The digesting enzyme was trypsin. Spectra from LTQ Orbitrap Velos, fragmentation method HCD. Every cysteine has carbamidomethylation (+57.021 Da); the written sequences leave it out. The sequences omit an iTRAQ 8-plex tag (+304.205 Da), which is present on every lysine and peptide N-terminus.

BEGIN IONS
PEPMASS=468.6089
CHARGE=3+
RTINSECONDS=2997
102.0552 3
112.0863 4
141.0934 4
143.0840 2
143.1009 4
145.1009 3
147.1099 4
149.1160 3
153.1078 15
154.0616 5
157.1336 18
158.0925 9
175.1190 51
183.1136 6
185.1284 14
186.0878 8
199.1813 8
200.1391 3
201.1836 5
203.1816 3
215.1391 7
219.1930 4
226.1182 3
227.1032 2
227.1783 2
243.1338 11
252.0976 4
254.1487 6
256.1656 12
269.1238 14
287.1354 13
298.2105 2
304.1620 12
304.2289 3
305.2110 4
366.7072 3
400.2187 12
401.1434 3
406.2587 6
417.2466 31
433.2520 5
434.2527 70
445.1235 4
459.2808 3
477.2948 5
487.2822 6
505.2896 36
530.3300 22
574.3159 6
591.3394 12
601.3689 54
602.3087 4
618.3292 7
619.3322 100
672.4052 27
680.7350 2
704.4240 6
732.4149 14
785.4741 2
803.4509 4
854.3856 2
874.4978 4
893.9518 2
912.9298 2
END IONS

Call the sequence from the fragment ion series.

Precursor (3+) at m/z 468.6089: neutral mass 1402.805 Da.

y series, read from the C-terminus, beginning at water plus a proton (19.018):
y1 175.1190: +156.1012 = R
y2 304.1620: +129.0430 = E
y3 417.2466: +113.0846 = L/I
y4 530.3300: +113.0834 = L/I
y5 601.3689: +71.0389 = A
y6 672.4052: +71.0363 = A
y7 785.4741: +113.0689 = L/I
Step from the final y ion to the whole peptide (MH+): 618.34 = a gap, perhaps Q + W, after taking off the terminal +304.21

Take a proton (1.007) as the start and read the b series from the N-terminus:
b1 434.2527: +433.2454 = E with the terminal +304.21
b2 505.2896: +71.0369 = A
b3 619.3322: +114.0426 = N
b4 732.4149: +113.0827 = L/I
b5 803.4509: +71.0360 = A
b6 874.4978: +71.0469 = A

Match = EANLAAIIER, mass (calc.) = 1402.809 Da. The steps do not tell L from I, so the letters chosen there are not shown by the ladders.

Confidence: confident
Interpreted peaks:
ion	m/z
b(3)	619.3322
b(1)	434.2527
y(5)	601.3689
y(1)	175.1190
b(2)	505.2896
y(3)	417.2466
y(6)	672.4052
y(4)	530.3300
internal LA-CO	157.1336
internal LA	185.1284
b(4)	732.4149
y(2)-NH3	287.1354
y(3)-NH3	400.2187
internal LAA	256.1656
y(2)	304.1620
a(3)	591.3394
internal IE	243.1338
y(1)-NH3	158.0925
internal AN	186.0878
internal II-CO	199.1813
internal IE-CO	215.1391
a(1)	406.2587
a(4)	704.4240
b(2)-H2O	487.2822
a(2)	477.2948
intact tag	305.2110
imm. R-NH3	112.0863
b(6)	874.4978
b(5)	803.4509
b(3)-NH3	602.3087
imm. E	102.0552
y(7)	785.4741
internal II	227.1783
internal AII	298.2105
internal AA	143.0840